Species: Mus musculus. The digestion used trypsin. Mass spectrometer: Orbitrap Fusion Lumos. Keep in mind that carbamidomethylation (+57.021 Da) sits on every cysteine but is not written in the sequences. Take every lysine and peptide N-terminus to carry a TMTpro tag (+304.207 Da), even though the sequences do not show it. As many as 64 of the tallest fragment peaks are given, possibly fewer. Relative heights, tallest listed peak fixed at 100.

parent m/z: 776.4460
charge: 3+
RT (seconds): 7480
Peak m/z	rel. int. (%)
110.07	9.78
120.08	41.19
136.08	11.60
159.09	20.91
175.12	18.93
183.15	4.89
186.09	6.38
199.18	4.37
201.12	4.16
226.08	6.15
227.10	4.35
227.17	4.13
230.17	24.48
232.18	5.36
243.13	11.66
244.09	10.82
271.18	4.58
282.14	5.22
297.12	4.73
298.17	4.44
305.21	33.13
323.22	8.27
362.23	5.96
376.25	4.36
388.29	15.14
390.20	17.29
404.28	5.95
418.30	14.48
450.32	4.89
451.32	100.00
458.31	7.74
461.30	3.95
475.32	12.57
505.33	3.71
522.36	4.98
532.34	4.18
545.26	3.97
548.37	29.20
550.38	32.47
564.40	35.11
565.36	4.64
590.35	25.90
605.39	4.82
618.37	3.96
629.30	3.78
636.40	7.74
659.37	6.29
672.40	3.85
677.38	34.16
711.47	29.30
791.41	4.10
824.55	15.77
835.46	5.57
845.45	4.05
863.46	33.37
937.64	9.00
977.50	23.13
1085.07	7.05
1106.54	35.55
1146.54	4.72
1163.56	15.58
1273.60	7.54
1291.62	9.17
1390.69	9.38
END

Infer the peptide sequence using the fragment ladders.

Taking the precursor at m/z 776.4460 with its charge of 3+, we get a neutral mass of 2326.316 Da.

For the y series, read from the C-terminus and start from water plus a proton (19.018):
y1 451.32: +432.30 = K(+304.21)
y2 564.40: +113.08 = L/I
y3 711.47: +147.07 = F
y4 824.55: +113.08 = L/I
y5 937.64: +113.09 = L/I
Difference between MH+ and the last y ion: 1389.68 = unidentified residues

Stepping through the b ions from the N-terminus, beginning from a proton (1.007):
b1 362.23: +361.22 = G with the terminal +304.21
b2 475.32: +113.09 = L/I
b3 590.35: +115.03 = D
b4 677.38: +87.03 = S
b5 863.46: +186.08 = W
b6 977.50: +114.04 = N
b7 1106.54: +129.04 = E
b8 1163.56: +57.02 = G
b9 1291.62: +128.06 = Q
b10 1390.69: +99.07 = V

The matched peptide reads GLDSWNEGQVLLFLK and has a calculated mass of 2326.318 Da. Caveat: nothing in these steps tells L from I.

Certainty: 0.99
Peaks accounted for: 120.08 is Imm-F, 159.09 is Imm-W, 186.09 is GQ internal, 199.18 is LL-CO internal, 226.08 is NE-H2O internal, 227.17 is LL internal, 244.09 is NE internal, 305.21 is cleaved tag, 362.23 is b(1), 451.32 is y(1), 475.32 is b(2), 564.40 is y(2), 590.35 is b(3), 659.37 is b(4)-H2O, 677.38 is b(4), 711.47 is y(3), 824.55 is y(4), 835.46 is a(5), 845.45 is b(5)-H2O, 863.46 is b(5), 937.64 is y(5), 977.50 is b(6), 1106.54 is b(7), 1146.54 is b(8)-NH3, 1163.56 is b(8), 1273.60 is b(9)-H2O, 1291.62 is b(9), 1390.69 is b(10)